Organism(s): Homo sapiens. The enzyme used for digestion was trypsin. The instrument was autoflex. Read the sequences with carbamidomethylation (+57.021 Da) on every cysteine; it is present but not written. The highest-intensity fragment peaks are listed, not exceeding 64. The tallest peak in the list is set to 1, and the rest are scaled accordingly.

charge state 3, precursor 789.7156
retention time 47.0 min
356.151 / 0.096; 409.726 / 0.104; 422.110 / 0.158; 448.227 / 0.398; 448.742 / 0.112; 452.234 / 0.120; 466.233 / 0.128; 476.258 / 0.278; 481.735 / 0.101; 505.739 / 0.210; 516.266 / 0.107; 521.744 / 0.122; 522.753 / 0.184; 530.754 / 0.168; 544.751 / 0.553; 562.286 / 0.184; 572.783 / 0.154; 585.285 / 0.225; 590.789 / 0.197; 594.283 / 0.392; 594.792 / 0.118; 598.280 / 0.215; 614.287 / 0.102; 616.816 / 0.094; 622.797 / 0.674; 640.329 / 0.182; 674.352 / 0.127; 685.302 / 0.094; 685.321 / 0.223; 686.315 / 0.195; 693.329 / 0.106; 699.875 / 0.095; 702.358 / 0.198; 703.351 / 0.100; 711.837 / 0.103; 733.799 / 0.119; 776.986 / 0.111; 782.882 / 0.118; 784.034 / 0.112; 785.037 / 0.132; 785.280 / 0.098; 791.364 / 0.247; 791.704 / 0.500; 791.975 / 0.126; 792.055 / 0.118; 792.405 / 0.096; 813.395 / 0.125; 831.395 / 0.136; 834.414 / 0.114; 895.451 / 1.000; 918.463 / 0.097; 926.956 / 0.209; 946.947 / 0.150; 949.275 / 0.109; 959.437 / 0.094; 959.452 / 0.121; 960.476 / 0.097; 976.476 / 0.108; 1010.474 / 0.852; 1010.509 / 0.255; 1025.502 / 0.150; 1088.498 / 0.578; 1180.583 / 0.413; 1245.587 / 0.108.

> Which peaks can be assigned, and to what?
448.227 [y8^2+] | 476.258 [b4] | 505.739 [y9^2+] | 544.751 [b9^2+] | 562.286 [y10^2+] | 585.285 [b10-18^2+] | 590.789 [y11^2+] | 594.283 [b10^2+] | 598.280 [y5] | 614.287 [b11-17^2+] | 622.797 [b11^2+] | 640.329 [y12^2+] | 685.321 [y6] | 702.358 [b6] | 784.034 [parent-17^3+] | 813.395 [b7-18] | 831.395 [b7] | 895.451 [y8] | 959.452 [b8] | 1010.474 [y9] | 1088.498 [b9] | 1180.583 [y11]

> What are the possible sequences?
#1 HPLQPEEQEVGIDPLSSYSNK - 0.99

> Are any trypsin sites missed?
Count: 0.

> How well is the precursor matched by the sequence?
Calc. m/z 789.7203, error -5.9 ppm.